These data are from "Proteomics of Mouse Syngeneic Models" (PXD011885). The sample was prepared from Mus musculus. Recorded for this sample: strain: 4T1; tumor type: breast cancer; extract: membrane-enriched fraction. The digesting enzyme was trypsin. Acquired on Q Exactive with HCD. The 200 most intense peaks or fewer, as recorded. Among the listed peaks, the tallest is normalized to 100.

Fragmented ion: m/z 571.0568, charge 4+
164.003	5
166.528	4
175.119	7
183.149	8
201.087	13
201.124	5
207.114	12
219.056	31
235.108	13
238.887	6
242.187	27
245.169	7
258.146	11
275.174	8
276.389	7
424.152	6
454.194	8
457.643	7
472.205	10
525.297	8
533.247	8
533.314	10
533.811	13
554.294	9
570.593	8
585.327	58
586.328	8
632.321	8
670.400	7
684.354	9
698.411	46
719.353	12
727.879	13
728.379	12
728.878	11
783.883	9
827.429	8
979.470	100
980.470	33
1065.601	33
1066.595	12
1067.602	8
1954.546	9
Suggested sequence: KLVEDLESFLKPYSVEEQK [0.99]
Calculated mass: 2280.1889 Da
Error: +4.0 ppm
Matched intensity: 63%
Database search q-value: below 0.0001
Species: Mus musculus
Observed mass: 2280.198 Da
Order not shown by the fragments: K1-L2, V3-D5, F9-L10, P12-Y13, Q18-K19
Labelled peaks:
207.114,SF-CO internal
235.108,SF internal
242.187,b2
258.146,y2-NH3
275.174,y2
533.247,y4
554.294,y9^2
585.327,b5
586.328,b5 isotope
632.321,y5
684.354,y11^2
698.411,b6
719.353,y6
727.879,y12^2
728.379,y12^2 isotope
728.878,y12^2 2nd isotope
783.883,y13-NH3^2
979.470,y8
980.470,y8 isotope